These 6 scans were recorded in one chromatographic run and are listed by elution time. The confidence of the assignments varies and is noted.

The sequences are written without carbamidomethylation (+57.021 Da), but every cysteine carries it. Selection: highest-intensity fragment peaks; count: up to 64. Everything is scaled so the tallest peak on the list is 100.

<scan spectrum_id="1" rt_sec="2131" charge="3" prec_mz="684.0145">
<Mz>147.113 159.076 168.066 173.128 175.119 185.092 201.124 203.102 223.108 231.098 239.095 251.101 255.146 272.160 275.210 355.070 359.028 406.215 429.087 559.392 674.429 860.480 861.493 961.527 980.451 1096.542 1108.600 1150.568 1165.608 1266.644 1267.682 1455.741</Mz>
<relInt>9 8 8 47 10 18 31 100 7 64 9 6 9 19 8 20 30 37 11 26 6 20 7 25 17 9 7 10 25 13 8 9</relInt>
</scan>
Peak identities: 147.113 [y1+], 159.076 [internal TG], 173.128 [internal SI-CO], 201.124 [internal SI], 203.102 [a2+], 223.108 [internal YS-CO], 231.098 [b2+], 251.101 [internal YS], 275.210 [y2+], 559.392 [y5+], 674.429 [y6+], 860.480 [y8+], 961.527 [y9+], 1108.600 [y10+], 1165.608 [y11+], 1266.644 [y12+]
Proposed sequence: TEYSISTTGFTGEDGKVKK via the M+2 peak (near certain)
Modifications: none; Cleavages seen: 10 of 18; Protein: Glutamate synthase subunit beta (gltD, N0B9Z0); Neutral mass: 2049.022 Da (M+2 peak); Residues whose order the peaks leave open: T1-E2, Y3-T7, G12-E13, G15-V17

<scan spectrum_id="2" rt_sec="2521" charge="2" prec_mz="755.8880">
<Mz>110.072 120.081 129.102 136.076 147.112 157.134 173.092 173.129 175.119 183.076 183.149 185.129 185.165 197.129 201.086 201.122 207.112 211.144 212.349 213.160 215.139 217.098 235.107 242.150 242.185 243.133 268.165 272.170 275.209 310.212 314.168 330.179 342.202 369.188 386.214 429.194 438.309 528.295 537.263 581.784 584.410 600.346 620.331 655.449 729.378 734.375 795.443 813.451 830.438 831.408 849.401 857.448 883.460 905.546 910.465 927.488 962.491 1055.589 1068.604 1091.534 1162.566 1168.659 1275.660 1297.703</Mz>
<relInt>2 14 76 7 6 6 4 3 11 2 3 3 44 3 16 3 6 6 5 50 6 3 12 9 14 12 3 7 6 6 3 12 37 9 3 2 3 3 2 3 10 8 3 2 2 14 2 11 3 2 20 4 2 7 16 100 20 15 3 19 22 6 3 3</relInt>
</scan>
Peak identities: 120.081 [F immonium], 175.119 [y1+], 207.112 [a2+], 217.098 [b2-H2O+], 235.107 [b2+], 314.168 [internal IAE], 330.179 [b3-H2O+], 429.194 [internal AEID], 537.263 [y9-H2O++], 581.784 [y10++], 620.331 [y5+], 734.375 [y6+], 831.408 [y7-H2O+], 849.401 [y7+], 962.491 [y8+], 1091.534 [y9+], 1162.566 [y10+], 1275.660 [y11+]
Proposed sequence: FSIAEIDNSKTER via the M+1 peak (very likely)
Modifications: none; Cleavages seen: 8 of 12; Protein: 2-dehydropantoate 2-reductase (SAMN04488557_3638, A0A1I7NU70); Neutral mass: 1509.761 Da (M+1 peak); Residues whose order the peaks leave open: F1-S2, S9-E12

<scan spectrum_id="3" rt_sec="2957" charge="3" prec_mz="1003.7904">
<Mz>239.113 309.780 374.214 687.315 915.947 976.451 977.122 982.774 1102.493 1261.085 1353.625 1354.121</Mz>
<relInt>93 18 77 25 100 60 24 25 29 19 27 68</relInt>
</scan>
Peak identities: 239.113 [b2+], 374.214 [y3+], 687.315 [y11++], 915.947 [y15++], 1102.493 [y9+]
Proposed sequence: HTGQ(deam)TYEMIDKTLDRDYFMTADQAR via the M+2 peak (long shot); HTGQTYEMIDKTLDRDYFMTADQAR via the M+3 peak (long shot); HTGQSYEMIEKTLDRDYFMTADQAR via the M+3 peak (long shot)
Neutral mass: 3008.349 Da (M+2 peak)

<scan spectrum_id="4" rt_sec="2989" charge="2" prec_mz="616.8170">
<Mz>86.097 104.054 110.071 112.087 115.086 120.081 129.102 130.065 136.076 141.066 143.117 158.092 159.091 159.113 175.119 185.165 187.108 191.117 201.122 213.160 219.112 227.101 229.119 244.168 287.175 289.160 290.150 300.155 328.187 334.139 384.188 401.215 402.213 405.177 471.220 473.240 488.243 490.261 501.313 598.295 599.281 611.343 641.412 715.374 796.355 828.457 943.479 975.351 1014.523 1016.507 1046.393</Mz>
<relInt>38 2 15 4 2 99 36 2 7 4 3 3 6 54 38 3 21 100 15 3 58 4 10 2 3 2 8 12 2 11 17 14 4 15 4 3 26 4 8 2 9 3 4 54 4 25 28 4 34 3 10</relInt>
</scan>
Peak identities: 86.097 [L/I immonium], 112.087 [R-NH3 immonium], 120.081 [F immonium], 158.092 [y1-NH3+], 175.119 [y1+], 185.165 [internal IV-CO], 191.117 [a2+], 201.122 [internal N(deam)I-CO], 213.160 [internal IV], 219.112 [b2+], 227.101 [internal PE], 229.119 [internal N(deam)I], 290.150 [b3+], 300.155 [internal AN(deam)I], 328.187 [internal N(deam)IV], 334.139 [internal FAN(deam)], 384.188 [y3-NH3+], 401.215 [y3+], 405.177 [b4+], 471.220 [y4-NH3+], 488.243 [y4+], 598.295 [y5-H2O+], 599.281 [y5-NH3+], 715.374 [y6+], 828.457 [y7+], 943.479 [y8+], 1014.523 [y9+]
Proposed sequence: AFAN(deam)IVQSPER (near certain)
Modifications: deamidation on N4; Cleavages seen: 7 of 10; Neutral mass: 1231.619 Da; Residues whose order the peaks leave open: A1-F2, V6-Q7, P9-E10

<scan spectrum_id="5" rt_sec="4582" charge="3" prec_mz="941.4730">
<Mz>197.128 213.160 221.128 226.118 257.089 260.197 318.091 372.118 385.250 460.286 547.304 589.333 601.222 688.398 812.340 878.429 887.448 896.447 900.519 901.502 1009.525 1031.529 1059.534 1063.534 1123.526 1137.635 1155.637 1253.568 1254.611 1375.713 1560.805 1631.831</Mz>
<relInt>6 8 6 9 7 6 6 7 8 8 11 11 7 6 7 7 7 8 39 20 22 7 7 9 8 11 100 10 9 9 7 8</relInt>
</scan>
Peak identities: 226.118 [internal PQ], 260.197 [y2+], 318.091 [internal SDD], 547.304 [y5+], 900.519 [y8+], 1031.529 [y20++], 1137.635 [y11-H2O+], 1155.637 [y11+], 1375.713 [y13+], 1560.805 [y15+], 1631.831 [y16+]
Proposed sequence: WSDDAALTVVMAANGYPGTPQKGTEIK via the M+2 peak (very likely)
Modifications: none; Cleavages seen: 8 of 26; Protein: Phosphoribosylamine--glycine ligase (purD, A0A1I7NLM0); Neutral mass: 2821.397 Da (M+2 peak); Residues whose order the peaks leave open: W1-L7, T8-M11, A13-N14, G15-Y16, P17-T19, P20-K22, G23-E25, I26-K27

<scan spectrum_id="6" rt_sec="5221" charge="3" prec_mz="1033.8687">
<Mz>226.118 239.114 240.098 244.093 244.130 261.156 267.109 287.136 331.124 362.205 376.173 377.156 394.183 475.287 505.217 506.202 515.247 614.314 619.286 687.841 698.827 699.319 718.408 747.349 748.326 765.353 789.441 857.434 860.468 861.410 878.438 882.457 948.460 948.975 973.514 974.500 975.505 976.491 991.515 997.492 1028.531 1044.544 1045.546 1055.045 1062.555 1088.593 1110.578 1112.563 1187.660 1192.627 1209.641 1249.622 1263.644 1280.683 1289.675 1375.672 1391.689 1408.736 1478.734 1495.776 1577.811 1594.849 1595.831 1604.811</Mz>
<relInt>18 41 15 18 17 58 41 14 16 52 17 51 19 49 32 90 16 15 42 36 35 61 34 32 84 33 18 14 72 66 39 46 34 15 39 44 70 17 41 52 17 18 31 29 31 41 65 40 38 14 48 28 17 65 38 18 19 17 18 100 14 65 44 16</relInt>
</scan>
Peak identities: 239.114 [b2-H2O+], 240.098 [b2-NH3+], 244.093 [internal EN], 244.130 [y2-NH3+], 261.156 [y2+], 267.109 [internal HE], 287.136 [internal SQA], 331.124 [internal SEN], 362.205 [y3+], 376.173 [b3-H2O+], 377.156 [b3-NH3+], 394.183 [b3+], 475.287 [y4+], 505.217 [b4-H2O+], 506.202 [b4-NH3+], 619.286 [b5-NH3+], 687.841 [b12-H2O++], 718.408 [y7+], 747.349 [b6-H2O+], 748.326 [b6-NH3+], 765.353 [b6+], 789.441 [y8+], 861.410 [b7-NH3+], 878.438 [b7+], 973.514 [b8-H2O+], 974.500 [b8-NH3+], 991.515 [b8+], 997.492 [y10+], 1044.544 [b9-H2O+], 1045.546 [b9-NH3+], 1055.045 [y21++], 1062.555 [b9+], 1110.578 [y11+], 1192.627 [y12-NH3+], 1209.641 [y12+], 1263.644 [b24++], 1280.683 [y13+], 1408.736 [y14+], 1478.734 [y15-NH3+], 1495.776 [y15+], 1577.811 [y16-NH3+], 1594.849 [y16+], 1604.811 [b14+]
Proposed sequence: QQHEIELIASENIVSQAVLDAAGSVLTNK and a sodium ion in place of a proton (+21.982 Da), position not fixed by the fragments (very likely)
Neutral mass: 3098.584 Da

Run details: Sampled organism(s): Hyphomicrobium sp. MC8b. Conditions of this sample: strain: MC8b; material: cells; medium: mineral minimal medium; time: exponential phase; genome: PRJEB40967. The enzyme used for digestion was trypsin. These spectra were measured on Q Exactive HF.